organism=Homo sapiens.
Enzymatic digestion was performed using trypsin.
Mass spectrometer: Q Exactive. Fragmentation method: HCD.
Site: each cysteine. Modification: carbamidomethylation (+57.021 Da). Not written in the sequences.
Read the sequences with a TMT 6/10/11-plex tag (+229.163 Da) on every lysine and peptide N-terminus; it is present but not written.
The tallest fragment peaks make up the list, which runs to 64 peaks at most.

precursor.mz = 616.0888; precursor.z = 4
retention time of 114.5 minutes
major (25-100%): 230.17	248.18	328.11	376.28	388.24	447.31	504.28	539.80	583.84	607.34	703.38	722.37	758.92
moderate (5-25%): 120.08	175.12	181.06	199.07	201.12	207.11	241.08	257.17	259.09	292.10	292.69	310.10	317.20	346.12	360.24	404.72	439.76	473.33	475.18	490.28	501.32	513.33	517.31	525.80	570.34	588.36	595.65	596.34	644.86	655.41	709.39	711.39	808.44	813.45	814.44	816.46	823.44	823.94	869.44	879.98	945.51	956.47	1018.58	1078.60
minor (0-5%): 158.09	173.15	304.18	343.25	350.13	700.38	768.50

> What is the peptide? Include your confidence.
SAISDIEVENRPLPGHTQLR, 99%

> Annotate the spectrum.
158.09 y1-NH3 | 175.12 y1 | 230.17 cleaved tag | 317.20 b1 | 360.24 a2 | 388.24 b2 | 404.72 y7^2 | 473.33 a3 | 501.32 b3 | 517.31 y4 | 570.34 b4-H2O | 588.36 b4 | 644.86 y11^2 | 700.38 y12-H2O^2 | 703.38 b5 | 709.39 y12^2 | 711.39 y6 | 758.92 y13^2 | 808.44 y7 | 814.44 y14-H2O^2 | 816.46 b6 | 823.44 y14^2 | 823.94 y14^2+i | 879.98 y15^2 | 945.51 b7 | 1018.58 y9

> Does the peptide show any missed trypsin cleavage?
No.

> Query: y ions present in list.
y1, y4, y6, y7, y9, y11, y12, y13, y14 and y15.

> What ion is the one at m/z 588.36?
m/z 588.36 is labelled b4, which refers to the first 4 residues (SAIS), charge 1+.

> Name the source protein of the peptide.
Valine--tRNA ligase, mitochondrial (VARS2, Q5ST30), residues 285 to 304.